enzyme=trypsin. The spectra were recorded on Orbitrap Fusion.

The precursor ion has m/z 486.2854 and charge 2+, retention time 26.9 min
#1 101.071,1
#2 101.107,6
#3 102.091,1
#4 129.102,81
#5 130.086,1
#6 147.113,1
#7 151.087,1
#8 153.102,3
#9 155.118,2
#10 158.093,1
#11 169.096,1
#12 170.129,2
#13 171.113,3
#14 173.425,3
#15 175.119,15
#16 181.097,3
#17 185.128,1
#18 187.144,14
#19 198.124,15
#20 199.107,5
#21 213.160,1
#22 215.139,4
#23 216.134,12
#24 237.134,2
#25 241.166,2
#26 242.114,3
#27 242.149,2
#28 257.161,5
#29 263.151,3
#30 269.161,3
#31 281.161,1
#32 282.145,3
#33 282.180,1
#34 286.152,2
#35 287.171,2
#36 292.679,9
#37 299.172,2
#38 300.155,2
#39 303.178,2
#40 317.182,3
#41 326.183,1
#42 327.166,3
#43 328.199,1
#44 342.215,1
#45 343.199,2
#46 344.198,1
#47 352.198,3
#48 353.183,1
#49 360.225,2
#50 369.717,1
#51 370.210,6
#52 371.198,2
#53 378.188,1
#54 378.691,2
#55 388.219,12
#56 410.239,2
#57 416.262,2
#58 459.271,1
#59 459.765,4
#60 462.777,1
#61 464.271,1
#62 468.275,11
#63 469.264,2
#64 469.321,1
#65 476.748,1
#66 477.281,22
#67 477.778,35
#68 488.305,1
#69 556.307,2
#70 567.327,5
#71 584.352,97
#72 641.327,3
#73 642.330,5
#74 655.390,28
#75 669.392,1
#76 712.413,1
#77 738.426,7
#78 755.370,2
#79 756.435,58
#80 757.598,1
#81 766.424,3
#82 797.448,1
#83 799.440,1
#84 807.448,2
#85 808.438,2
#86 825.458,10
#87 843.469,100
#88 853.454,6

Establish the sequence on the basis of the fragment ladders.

From precursor m/z 486.2854 and charge 2+, the neutral mass comes to 970.556 Da.

y ladder from the C-terminus, baseline water + proton = 19.018:
y1 175.119: +156.101 = R
y2 303.178: +128.059 = Q
y3 416.262: +113.084 = L/I
y5 584.352: +168.090 = maybe A + P; order not shown
y6 655.390: +71.038 = A
y7 756.435: +101.045 = T
y8 843.469: +87.034 = S
Delta mass, final y ion to intact peptide (MH+): 128.09 = K

b ladder as read from the N-terminus, with a proton (1.007) as the base:
b2 216.134: +215.127 = maybe K + S; order not shown
b3 317.182: +101.048 = T
b4 388.219: +71.037 = A
b6 556.307: +168.088 = maybe A + P; order not shown
b7 669.392: +113.085 = L/I
b8 797.448: +128.056 = Q
Difference between MH+ less water and the last b ion: 156.10 = R

These steps get as far as KSTA<168.088>LQR, leaving the gaps open. Any L could be I.

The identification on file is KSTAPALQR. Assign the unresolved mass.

168.088: PA, 168.090 by calculation
Calculated mass 970.556 Da; observed 970.556 Da.

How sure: 0.99
Fragment ions: y1 = 175.12, y2 = 303.18, y3 = 416.26, y5 = 584.35, y5^2+ = 292.68, y6 = 655.39, y6^2+ = 328.20, y7 = 756.44, y8 = 843.47, b2 = 216.13, b3 = 317.18, b4 = 388.22, b6 = 556.31, b7 = 669.39, b8 = 797.45, y1-17 = 158.09, y2-17 = 286.15, y5-17 = 567.33, y7-18 = 738.43, y7-18^2+ = 369.72, y8-18 = 825.46, b2-18 = 198.12, b2-17 = 199.11, b3-18 = 299.17, b3-17 = 300.16, b4-18 = 370.21, a1 = 101.11, a4 = 360.23, precursor-18^2+ = 477.28, precursor-17^2+ = 477.78, int(AP) = 169.10, int(AL) = 185.13, int(LQ) = 242.15, int(PAL) = 282.18, int(PALQ) = 410.24, imm(Q) = 101.07